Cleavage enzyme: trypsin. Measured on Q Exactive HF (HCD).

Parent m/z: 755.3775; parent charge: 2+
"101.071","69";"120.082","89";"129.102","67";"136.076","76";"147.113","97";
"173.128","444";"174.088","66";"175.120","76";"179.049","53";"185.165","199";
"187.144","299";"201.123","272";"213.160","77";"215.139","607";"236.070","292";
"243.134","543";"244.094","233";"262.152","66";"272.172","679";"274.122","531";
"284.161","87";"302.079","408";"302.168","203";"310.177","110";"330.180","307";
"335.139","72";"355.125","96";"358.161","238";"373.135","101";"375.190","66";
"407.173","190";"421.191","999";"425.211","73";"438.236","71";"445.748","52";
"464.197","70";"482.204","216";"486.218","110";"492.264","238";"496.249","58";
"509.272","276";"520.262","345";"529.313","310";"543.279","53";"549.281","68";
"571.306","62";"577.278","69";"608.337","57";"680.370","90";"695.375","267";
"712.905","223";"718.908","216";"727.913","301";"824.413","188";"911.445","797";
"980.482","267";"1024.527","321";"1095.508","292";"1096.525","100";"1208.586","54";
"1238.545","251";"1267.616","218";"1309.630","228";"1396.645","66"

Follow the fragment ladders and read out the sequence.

Precursor neutral mass is 1508.740 Da (m/z 755.3775, charge state 2+).

Reading from the C-terminal end, the y series starts at water plus a proton (19.018):
y1 147.113: +128.095 = K
y2 310.177: +163.064 = Y
y3 438.236: +128.059 = Q
y4 509.272: +71.036 = A
y5 608.337: +99.065 = V
y6 695.375: +87.038 = S
y7 824.413: +129.038 = E
y8 911.445: +87.032 = S
y9 1024.527: +113.082 = L/I
y11 1267.616: +243.089 = perhaps D + Q, or E + N, or G + W (order unknown)
y12 1396.645: +129.029 = E
Between the last y ion and the whole peptide (MH+): 113.10 = L/I

From a start of one proton (1.007), the b ions read from the N-terminal end:
b2 243.134: +242.127 = perhaps E + L/I, or K + N (order unknown)
b3 358.161: +115.027 = D
b4 486.218: +128.057 = Q

The assignment is IEDQLSESVAQYK, and calculation gives its mass as 1508.736 Da. The steps do not tell L from I, so the letters chosen there are not shown by the ladders.

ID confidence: firm, 99%
Annotation: imm Q (101.071); y1-H2O (129.102); imm Y (136.076); y1 (147.113); a2 (215.139); b2 (243.134); y2 (310.177); int(EDQ-H2O) (355.125); b3 (358.161); int(EDQ) (373.135); y3 (438.236); b4 (486.218); y4 (509.272); y5 (608.337); y6 (695.375); y7 (824.413); y8 (911.445); y9 (1024.527); y11 (1267.616); y12 (1396.645)